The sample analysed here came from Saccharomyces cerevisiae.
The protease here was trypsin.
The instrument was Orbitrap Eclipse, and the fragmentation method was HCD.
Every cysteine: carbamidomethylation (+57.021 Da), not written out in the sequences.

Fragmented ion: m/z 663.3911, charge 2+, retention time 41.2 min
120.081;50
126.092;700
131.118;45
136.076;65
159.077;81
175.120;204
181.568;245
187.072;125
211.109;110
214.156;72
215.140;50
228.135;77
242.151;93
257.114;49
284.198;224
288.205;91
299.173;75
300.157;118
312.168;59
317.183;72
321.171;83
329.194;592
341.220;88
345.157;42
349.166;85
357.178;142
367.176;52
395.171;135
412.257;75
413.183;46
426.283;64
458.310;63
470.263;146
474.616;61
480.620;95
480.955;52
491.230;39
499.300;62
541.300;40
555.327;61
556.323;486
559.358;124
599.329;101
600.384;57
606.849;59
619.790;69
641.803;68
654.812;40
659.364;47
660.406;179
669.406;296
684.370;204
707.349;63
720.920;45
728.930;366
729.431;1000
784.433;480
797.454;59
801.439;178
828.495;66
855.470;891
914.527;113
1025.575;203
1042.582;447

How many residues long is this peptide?
12 amino acid residues.

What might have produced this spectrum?
IK(ac)GAIAAAHYIR
Certainty: 99%

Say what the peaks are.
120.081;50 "?"
126.092;700 "imm. K(ac)-NH3"
131.118;45 "?"
136.076;65 "imm. Y"
159.077;81 "?"
175.120;204 "y1"
181.568;245 "?"
187.072;125 "?"
211.109;110 "?"
214.156;72 "?"
215.140;50 "?"
228.135;77 "?"
242.151;93 "?"
257.114;49 "?"
284.198;224 "b2"
288.205;91 "y2"
299.173;75 "?"
300.157;118 "?"
312.168;59 "?"
317.183;72 "?"
321.171;83 "?"
329.194;592 "?"
341.220;88 "b3"
345.157;42 "?"
349.166;85 "?"
357.178;142 "?"
367.176;52 "?"
395.171;135 "?"
412.257;75 "b4"
413.183;46 "?"
426.283;64 "?"
458.310;63 "?"
470.263;146 "?"
474.616;61 "?"
480.620;95 "?"
480.955;52 "?"
491.230;39 "?"
499.300;62 "?"
541.300;40 "?"
555.327;61 "?"
556.323;486 "?"
559.358;124 "?"
599.329;101 "?"
600.384;57 "?"
606.849;59 "y11(2+)"
619.790;69 "?"
641.803;68 "?"
654.812;40 "?"
659.364;47 "y5"
660.406;179 "?"
669.406;296 "?"
684.370;204 "?"
707.349;63 "?"
720.920;45 "?"
728.930;366 "?"
729.431;1000 "?"
784.433;480 "?"
797.454;59 "?"
801.439;178 "y7"
828.495;66 "?"
855.470;891 "?"
914.527;113 "y8"
1025.575;203 "?"
1042.582;447 "y10"

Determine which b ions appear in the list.
b2, b3 and b4.

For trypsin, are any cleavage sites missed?
None present.